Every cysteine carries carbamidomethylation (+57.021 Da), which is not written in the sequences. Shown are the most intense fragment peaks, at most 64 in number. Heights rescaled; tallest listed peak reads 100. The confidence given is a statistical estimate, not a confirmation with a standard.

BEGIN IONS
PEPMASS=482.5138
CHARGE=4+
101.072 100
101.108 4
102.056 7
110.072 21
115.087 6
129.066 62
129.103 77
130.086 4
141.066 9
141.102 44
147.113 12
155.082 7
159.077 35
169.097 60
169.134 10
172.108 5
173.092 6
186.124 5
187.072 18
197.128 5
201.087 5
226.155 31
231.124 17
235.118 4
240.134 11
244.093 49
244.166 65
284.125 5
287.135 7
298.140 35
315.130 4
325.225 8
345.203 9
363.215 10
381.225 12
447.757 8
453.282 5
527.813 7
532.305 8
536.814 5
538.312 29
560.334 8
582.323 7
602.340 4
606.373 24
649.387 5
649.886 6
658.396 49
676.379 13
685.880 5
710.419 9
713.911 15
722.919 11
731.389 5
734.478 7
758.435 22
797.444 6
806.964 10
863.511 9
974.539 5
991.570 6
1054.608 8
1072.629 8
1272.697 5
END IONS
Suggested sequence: GADAPAEPVKQEKPKHPK (prob. 0.99)
Mods: none | Chemical formula: C85H139N25O26 | Theoretical neutral mass: 1926.0323 Da | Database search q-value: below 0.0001 | Protein: glutamate--tRNA ligase (NCU08894, Q1K698) | Location: 448-465 | Protein's organism: Neurospora crassa | Neutral mass: 1926.026 Da
Peak identities: 147.113 (y1) | 244.166 (y2) | 381.225 (y3) | 606.373 (y5) | 863.511 (y7) | 991.570 (y8) | 560.334 (y9++) | 658.396 (y11++) | 722.919 (y12++) | 758.435 (y13++) | 806.964 (y14++) | 538.312 (y14+++) | 129.066 (b2) | 244.093 (b3) | 315.130 (b4) | 129.103 (y1-H2O) | 130.086 (y1-NH3) | 226.155 (y2-H2O) | 363.215 (y3-H2O) | 974.539 (y8-NH3) | 649.387 (y11-H2O++) | 649.886 (y11-NH3++) | 713.911 (y12-H2O++) | 101.072 (a2) | 287.135 (a4) | 141.102 (internal-AP-CO) | 159.077 (internal-AD-CO) | 169.097 (internal-AP) | 169.134 (internal-PV-CO) | 173.092 (internal-AE-CO) | 187.072 (internal-AD) | 197.128 (internal-PV) | 201.087 (internal-AE) | 235.118 (internal-HP) | 240.134 (internal-APA) | 284.125 (internal-DAP) | 298.140 (internal-PAE) | 325.225 (internal-PVK) | 453.282 (internal-PVKQ) | 582.323 (internal-PVKQE) | 710.419 (internal-PVKQEK) | 101.108 (imm K) | 102.056 (imm E) | 110.072 (imm H)

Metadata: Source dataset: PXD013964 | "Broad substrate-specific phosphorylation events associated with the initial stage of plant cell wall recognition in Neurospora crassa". This sample is of Neurospora crassa origin. The sample: strain: FGSC 2489; genotype: wild type; medium: Vogel's salts, pre-grown on 2% sucrose; treatment: D-galacturonic acid + L-rhamnose; dose: 1 mM each; time: 2 minute. The digestion used trypsin. MS instrument: Q Exactive.